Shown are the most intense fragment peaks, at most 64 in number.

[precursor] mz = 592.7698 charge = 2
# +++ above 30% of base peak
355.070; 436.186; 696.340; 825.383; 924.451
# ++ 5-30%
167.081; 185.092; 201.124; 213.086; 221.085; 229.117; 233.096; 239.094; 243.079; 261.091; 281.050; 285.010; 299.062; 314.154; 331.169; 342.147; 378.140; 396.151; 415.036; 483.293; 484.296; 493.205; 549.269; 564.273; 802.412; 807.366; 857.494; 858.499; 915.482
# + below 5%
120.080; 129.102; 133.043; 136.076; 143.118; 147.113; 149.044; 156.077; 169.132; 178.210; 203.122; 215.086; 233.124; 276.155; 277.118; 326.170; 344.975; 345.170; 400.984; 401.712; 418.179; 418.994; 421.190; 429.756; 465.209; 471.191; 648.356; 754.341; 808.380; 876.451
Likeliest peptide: EMVEFLC[Carbamidomethyl]EK, probability 99%
PTMs: carbamidomethylation on C7
Molecular formula: C51H81N11O17S2
Theoretical neutral mass: 1183.5253 Da
Error: -0.2 ppm
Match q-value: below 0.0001
Peak labels: 825.383 is y6+, 696.340 is y5+, 924.451 is y7+, 436.186 is y3+, 233.096 is a2+, 549.269 is y4+, 261.091 is b2+, 807.366 is y6-H2O+, 342.147 is b3-H2O+, 243.079 is b2-H2O+, 276.155 is y2+, 147.113 is y1+, 129.102 is y1-H2O+, 421.190 is internal FLC[Carbamidomethyl], 133.043 is immonium C(cam), 418.179 is y3-H2O+, 471.191 is b4-H2O+, 120.080 is immonium F

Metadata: Species in the dataset: Spodoptera frugiperda and Trichoplusia ni. The sample: strain: High Five; material: cells; extract: tryptic peptides, high pH reversed-phase prefractionated; method: MaxQuant Andromeda peak list, HCD FTMS. Peptides were produced with trypsin as the protease. Where isotope peaks gave a fragment's charge, it was converted to its singly charged m/z.